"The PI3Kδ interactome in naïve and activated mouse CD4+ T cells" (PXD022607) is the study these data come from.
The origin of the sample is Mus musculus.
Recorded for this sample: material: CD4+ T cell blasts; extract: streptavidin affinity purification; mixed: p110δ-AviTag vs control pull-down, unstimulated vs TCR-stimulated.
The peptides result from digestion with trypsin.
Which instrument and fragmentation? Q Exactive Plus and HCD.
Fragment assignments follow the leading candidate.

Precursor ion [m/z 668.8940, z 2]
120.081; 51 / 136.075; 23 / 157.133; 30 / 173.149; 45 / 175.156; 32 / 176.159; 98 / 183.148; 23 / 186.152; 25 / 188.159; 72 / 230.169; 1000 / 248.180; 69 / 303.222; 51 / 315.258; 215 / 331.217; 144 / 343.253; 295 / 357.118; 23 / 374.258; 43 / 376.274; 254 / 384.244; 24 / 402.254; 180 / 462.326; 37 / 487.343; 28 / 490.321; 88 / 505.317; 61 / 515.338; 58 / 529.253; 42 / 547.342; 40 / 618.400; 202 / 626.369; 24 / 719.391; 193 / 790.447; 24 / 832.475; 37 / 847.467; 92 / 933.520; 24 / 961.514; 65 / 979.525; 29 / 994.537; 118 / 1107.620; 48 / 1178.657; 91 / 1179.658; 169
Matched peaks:
- 376.274: y1 +K(+229.16)
- 505.317: y2 +E
- 618.400: y3 +L
- 790.447: y5 +GD
- 847.467: y6 +G
- 994.537: y7 +F
- 343.253: b1 +(+229.16)-L
- 490.321: b2 +F
- 547.342: b3 +G
- 719.391: b5 +GD
- 832.475: b6 +L
- 961.514: b7 +E
- 315.258: a1
- 462.326: a2
- 933.520: a7
- 120.081: imm. F
- 230.169: cleaved tag
Top hit: (+229.16)-LFGGDLEK(+229.16) (99%)
Chemical formula: C56[13C]8H103N11[15N]2O17
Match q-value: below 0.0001